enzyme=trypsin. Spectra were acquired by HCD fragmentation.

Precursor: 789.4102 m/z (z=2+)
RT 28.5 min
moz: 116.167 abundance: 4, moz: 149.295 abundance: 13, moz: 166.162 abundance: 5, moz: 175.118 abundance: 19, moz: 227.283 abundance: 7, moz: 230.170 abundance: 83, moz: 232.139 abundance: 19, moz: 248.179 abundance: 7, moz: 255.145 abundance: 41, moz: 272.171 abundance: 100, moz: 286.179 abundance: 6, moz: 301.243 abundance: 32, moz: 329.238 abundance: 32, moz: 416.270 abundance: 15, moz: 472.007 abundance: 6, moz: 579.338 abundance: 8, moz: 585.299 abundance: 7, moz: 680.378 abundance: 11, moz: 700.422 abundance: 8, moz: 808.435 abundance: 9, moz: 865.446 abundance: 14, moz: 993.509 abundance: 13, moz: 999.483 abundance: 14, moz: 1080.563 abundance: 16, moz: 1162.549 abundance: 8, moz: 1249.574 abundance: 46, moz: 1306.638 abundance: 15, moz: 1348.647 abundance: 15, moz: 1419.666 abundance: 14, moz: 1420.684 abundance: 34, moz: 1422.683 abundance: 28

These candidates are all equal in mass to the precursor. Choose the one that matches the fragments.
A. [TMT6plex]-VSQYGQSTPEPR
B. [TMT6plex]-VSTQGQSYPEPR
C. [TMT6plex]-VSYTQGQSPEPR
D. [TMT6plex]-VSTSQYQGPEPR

[TMT6plex]-VSYTQGQSPEPR, option C.

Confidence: confident
Assigned peaks:
272.171 → y2
230.170 → tag ion
1249.574 → y11
255.145 → y2-NH3
301.243 → a1
329.238 → b1
175.118 → y1
1080.563 → b8
416.270 → b2
1306.638 → b10
999.483 → y9
865.446 → b6
993.509 → b7
680.378 → b4
808.435 → b5
1162.549 → y10
579.338 → b3
585.299 → y5